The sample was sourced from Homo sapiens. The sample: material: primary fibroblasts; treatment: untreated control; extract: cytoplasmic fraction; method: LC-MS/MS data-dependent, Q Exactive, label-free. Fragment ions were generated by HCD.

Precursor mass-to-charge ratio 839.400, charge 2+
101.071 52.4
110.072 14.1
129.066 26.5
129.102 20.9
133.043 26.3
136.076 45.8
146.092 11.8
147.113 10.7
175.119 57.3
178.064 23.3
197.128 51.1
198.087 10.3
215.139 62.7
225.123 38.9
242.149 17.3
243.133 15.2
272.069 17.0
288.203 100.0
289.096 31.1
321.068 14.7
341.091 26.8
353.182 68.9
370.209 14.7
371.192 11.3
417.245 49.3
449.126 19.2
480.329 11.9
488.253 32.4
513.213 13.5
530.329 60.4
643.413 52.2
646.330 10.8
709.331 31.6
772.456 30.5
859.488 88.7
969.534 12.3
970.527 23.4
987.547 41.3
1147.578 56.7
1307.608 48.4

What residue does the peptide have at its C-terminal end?
R (arginine).

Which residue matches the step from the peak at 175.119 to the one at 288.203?
Gap: 113.084 | Match: leucine or isoleucine (L/I) | Residue mass: 113.084

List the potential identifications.
ELQC(+57.02)C(+57.02)QSEILELR
Probability: 0.99

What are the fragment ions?
175.119	y(1)
288.203	y(2)
417.245	y(3)
530.329	y(4)
643.413	y(5)
772.456	y(6)
859.488	y(7)
987.547	y(8)
1147.578	y(9)
1307.608	y(10)
243.133	b(2)
371.192	b(3)
969.534	y(8)-H2O
970.527	y(8)-NH3
709.331	y(11)-H2O^2
225.123	b(2)-H2O
353.182	b(3)-H2O
513.213	b(4)-H2O
215.139	a(2)
242.149	int. LQ
289.096	int. QC(+57.02)
321.068	int. C(+57.02)C(+57.02)
449.126	int. QC(+57.02)C(+57.02)
101.071	imm Q
133.043	imm C(cam)

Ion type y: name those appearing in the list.
y1, y2, y3, y4, y5, y6, y7, y8, y9 and y10.

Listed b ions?
b2 and b3.